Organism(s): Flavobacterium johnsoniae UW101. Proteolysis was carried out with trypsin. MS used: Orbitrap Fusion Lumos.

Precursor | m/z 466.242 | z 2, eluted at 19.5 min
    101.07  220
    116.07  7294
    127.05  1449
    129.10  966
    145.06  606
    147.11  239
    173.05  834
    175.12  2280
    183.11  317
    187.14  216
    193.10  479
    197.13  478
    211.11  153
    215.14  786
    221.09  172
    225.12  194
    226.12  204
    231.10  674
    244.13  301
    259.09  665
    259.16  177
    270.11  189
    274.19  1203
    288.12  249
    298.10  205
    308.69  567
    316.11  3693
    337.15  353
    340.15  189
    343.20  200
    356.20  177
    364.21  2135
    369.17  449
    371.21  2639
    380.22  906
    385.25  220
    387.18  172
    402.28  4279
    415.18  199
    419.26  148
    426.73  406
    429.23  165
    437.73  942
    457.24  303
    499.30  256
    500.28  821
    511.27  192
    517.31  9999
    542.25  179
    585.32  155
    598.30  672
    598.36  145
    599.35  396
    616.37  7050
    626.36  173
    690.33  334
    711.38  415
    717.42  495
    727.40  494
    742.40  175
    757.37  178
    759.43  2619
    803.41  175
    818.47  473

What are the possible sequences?
1. GDE(+14.02)VDKVR (highly likely)

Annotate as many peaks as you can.
145.06 (a2) | 173.05 (b2) | 175.12 (y1) | 231.10 (internal DE(+14.02)-CO) | 244.13 (internal DK) | 259.09 (internal DE(+14.02)) | 259.16 (y4^2) | 274.19 (y2) | 288.12 (a3) | 298.10 (b3-H2O) | 308.69 (y5^2) | 316.11 (b3) | 343.20 (internal VDK) | 371.21 (y6-H2O^2) | 380.22 (y6^2) | 385.25 (y3-NH3) | 387.18 (a4) | 402.28 (y3) | 415.18 (b4) | 437.73 (y7^2) | 457.24 (p-H2O^2) | 499.30 (y4-H2O) | 500.28 (y4-NH3) | 517.31 (y4) | 598.36 (y5-H2O) | 599.35 (y5-NH3) | 616.37 (y5) | 742.40 (y6-NH3) | 757.37 (b7) | 759.43 (y6)

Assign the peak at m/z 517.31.
m/z 517.31 is labelled y4, which refers to the last 4 residues (DKVR), charge 1+.